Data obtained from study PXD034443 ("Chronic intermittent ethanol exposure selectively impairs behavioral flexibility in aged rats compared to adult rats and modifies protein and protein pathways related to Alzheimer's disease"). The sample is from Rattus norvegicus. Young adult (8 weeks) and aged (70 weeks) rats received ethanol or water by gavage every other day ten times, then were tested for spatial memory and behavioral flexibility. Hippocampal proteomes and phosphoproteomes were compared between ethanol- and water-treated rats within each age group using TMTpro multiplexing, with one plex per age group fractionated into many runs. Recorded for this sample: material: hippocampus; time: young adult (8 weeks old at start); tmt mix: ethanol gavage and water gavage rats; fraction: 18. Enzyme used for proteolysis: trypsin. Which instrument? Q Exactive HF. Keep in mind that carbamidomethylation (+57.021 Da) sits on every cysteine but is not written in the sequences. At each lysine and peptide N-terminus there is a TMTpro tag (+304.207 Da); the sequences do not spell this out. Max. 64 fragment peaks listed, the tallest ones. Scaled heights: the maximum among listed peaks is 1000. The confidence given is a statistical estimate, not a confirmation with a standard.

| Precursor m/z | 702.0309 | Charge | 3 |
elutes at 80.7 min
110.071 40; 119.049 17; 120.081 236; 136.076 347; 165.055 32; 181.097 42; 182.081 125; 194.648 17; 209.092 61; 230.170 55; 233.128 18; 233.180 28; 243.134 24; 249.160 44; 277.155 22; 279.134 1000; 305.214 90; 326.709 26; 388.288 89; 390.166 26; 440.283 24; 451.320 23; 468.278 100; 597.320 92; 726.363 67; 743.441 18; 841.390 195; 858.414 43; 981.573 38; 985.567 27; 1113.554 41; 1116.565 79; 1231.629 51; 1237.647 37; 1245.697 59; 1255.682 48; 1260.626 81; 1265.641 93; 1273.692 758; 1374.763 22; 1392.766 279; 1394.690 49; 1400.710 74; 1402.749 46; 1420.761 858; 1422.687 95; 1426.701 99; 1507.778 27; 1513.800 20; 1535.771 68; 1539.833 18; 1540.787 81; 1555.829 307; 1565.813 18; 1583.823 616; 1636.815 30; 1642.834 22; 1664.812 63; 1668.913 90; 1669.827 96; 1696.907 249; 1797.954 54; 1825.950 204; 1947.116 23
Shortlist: {"YEEDKFYLEPY": "very strong, 99%"}
PTMs: only the fixed ones
Molecular formula: C88[13C]14H144N14[15N]4O29
Error: +0.5 ppm
Bonds covered: 10 of 10
Precursor neutral mass: 2103.071 Da
Specificity: one end was not made by the enzyme
Order not shown by the fragments: none
Explained peaks:
110.071 40 ?; 119.049 17 ?; 120.081 236 Imm-F; 136.076 347 Imm-Y; 165.055 32 ?; 181.097 42 ?; 182.081 125 y1; 194.648 17 ?; 209.092 61 ?; 230.170 55 ?; 233.128 18 ?; 233.180 28 ?; 243.134 24 int LE; 249.160 44 int YL-CO; 277.155 22 int YL; 279.134 1000 y2; 305.214 90 whole tag; 326.709 26 ?; 388.288 89 ?; 390.166 26 y3-H2O; 440.283 24 a1; 451.320 23 ?; 468.278 100 b1; 597.320 92 b2; 726.363 67 b3; 743.441 18 int KFY; 841.390 195 b4; 858.414 43 ?; 981.573 38 ?; 985.567 27 ?; 1113.554 41 ?; 1116.565 79 ?; 1231.629 51 ?; 1237.647 37 ?; 1245.697 59 a5; 1255.682 48 b5-H2O; 1260.626 81 ?; 1265.641 93 ?; 1273.692 758 b5; 1374.763 22 ?; 1392.766 279 a6; 1394.690 49 ?; 1400.710 74 ?; 1402.749 46 b6-H2O; 1420.761 858 b6; 1422.687 95 ?; 1426.701 99 ?; 1507.778 27 y9; 1513.800 20 ?; 1535.771 68 ?; 1539.833 18 ?; 1540.787 81 ?; 1555.829 307 a7; 1565.813 18 b7-H2O; 1583.823 616 b7; 1636.815 30 y10; 1642.834 22 ?; 1664.812 63 ?; 1668.913 90 a8; 1669.827 96 ?; 1696.907 249 b8; 1797.954 54 a9; 1825.950 204 b9; 1947.116 23 ?